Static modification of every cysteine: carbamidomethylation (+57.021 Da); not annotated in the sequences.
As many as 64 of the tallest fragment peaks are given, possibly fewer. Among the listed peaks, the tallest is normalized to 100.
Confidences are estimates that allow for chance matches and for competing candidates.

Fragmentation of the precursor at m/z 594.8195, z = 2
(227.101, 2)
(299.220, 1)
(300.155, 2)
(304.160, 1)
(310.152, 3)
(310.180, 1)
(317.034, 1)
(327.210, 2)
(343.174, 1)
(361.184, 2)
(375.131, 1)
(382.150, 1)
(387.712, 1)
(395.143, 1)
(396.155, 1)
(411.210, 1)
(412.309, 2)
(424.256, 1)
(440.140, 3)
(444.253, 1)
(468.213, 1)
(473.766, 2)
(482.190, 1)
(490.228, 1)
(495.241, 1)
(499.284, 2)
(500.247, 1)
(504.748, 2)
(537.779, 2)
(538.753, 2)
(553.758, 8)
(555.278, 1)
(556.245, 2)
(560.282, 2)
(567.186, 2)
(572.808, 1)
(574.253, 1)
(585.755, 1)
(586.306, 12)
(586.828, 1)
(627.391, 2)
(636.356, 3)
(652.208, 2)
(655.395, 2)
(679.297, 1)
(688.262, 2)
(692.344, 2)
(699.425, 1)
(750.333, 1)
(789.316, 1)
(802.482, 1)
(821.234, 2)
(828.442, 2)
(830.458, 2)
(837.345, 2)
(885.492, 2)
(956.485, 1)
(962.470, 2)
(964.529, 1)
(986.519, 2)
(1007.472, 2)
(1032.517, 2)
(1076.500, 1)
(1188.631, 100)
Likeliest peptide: RGLIATSEGER
Certainty: 90%
Other candidates: none in contention
Monoisotopic mass: 1187.6258 Da
Precursor mass error: -1.2 ppm
Share of listed intensity explained: 59%
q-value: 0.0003
Precursor neutral mass: 1187.624 Da
Residues the ladder does not order: G2-L3, I4-S7, E10-R11
Fragment ions: 299.220 (a3); 304.160 (y2); 327.210 (b3); 343.174 (y3-H2O); 361.184 (y3); 490.228 (y4); 586.306 (prec-NH3^2); 699.425 (b7); 828.442 (b8); 885.492 (b9); 1032.517 (y10); 1188.631 (prec)

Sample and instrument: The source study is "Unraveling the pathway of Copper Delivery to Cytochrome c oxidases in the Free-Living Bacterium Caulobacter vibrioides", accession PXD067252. This sample is of Caulobacter vibrioides NA1000 origin. Conditions of this sample: strain: NA1000; material: whole cells. The proteins underwent trypsin digestion. The instrument in this experiment was timsTOF Pro.